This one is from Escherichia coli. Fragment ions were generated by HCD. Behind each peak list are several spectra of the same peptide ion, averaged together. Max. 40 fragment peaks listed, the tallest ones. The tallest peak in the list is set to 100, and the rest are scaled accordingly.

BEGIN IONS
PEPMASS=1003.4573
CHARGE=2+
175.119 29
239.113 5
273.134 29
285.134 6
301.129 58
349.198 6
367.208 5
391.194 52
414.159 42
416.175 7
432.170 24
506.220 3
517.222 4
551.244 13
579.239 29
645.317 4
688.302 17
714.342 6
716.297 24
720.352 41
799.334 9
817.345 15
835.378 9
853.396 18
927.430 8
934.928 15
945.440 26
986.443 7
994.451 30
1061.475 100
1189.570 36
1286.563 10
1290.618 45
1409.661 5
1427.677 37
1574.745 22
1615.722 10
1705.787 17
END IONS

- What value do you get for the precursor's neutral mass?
  Subtract 1.00728 from the m/z and multiply the result by 2: 2004.900 Da.

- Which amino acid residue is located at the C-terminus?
  Arginine (R)

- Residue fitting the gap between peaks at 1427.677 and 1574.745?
  Gap: 147.068 | Match: phenylalanine (F) | Residue mass: 147.068

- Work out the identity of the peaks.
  {"175.119": "y1", "391.194": "y3", "506.220": "y4", "720.352": "y6", "835.378": "y7", "1061.475": "y9", "1189.570": "y10", "1290.618": "y11", "1427.677": "y12", "714.342": "y12++", "1574.745": "y13", "1705.787": "y14", "853.396": "y14++", "934.928": "y15++", "301.129": "b2", "432.170": "b3", "579.239": "b4", "716.297": "b5", "817.345": "b6", "945.440": "b7", "1286.563": "b10", "1615.722": "b13", "1409.661": "y12-H2O", "414.159": "b3-H2O", "799.334": "b6-H2O", "927.430": "b7-H2O", "273.134": "a2", "551.244": "a4", "688.302": "a5", "994.451": "p-H2O++", "239.113": "internal-HT", "285.134": "internal-FH", "349.198": "internal-HTK-H2O", "367.208": "internal-HTK", "416.175": "internal-MFH", "517.222": "internal-MFHT"}

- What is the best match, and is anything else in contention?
  HYMFHTKPEDLTDSER
How sure: 99%
Other candidates: none in contention

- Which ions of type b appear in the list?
  b2, b3, b4, b5, b6, b7, b10 and b13.

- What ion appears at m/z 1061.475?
  That peak, m/z 1061.475, is y9: the last 9 residues (PEDLTDSER), charge 1+.